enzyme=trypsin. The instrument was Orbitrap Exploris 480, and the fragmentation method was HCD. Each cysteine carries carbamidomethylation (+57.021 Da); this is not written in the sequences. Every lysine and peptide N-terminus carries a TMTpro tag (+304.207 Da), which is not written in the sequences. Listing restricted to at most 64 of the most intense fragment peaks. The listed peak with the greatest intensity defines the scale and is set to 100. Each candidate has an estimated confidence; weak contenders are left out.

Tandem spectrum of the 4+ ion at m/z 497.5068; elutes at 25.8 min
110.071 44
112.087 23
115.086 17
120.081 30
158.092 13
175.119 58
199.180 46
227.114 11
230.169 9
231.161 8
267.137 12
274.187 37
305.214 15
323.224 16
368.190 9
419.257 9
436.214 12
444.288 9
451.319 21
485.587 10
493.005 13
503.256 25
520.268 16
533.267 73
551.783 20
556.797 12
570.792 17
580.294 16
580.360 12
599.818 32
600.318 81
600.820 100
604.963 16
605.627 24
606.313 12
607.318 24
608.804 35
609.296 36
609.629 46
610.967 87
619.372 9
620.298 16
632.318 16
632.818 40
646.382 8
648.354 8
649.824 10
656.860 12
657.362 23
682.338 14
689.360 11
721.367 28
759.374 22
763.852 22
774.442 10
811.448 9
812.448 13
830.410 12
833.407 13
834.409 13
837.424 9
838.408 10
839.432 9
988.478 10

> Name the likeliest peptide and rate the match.
RM[+31.9898]FGGPGTASRPSSSR [90%]

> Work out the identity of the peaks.
y5 (533.267) | y1 (175.119) | y13++ (608.804) | imm F (120.081) | y10++ (503.256) | b2-NH3 (607.318) | imm R-NH3 (112.087) | y15++ (763.852) | y7-NH3 (759.374) | y11++ (551.783) | b8++ (570.792) | y12++ (580.294) | b7++ (520.268) | cleaved tag (305.214) | y14++ (682.338) | y1-NH3 (158.092) | prec-H2O++++ (493.005) | y8-NH3 (830.410) | b9++ (606.313) | y5++ (267.137) | y4 (436.214) | b11+++ (485.587) | b10++ (649.824) | y10-NH3 (988.478) | y11+++ (368.190) | b1++ (231.161)

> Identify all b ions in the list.
b1, b7, b8, b9, b10 and b11.

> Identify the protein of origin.
Vimentin (VIM, P08670), residues 13 to 28.

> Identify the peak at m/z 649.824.
Identity of m/z 649.824: b10++ - the first 10 residues (RMFGGPGTAS), charge 2+.

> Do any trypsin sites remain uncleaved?
n = 1; after R1.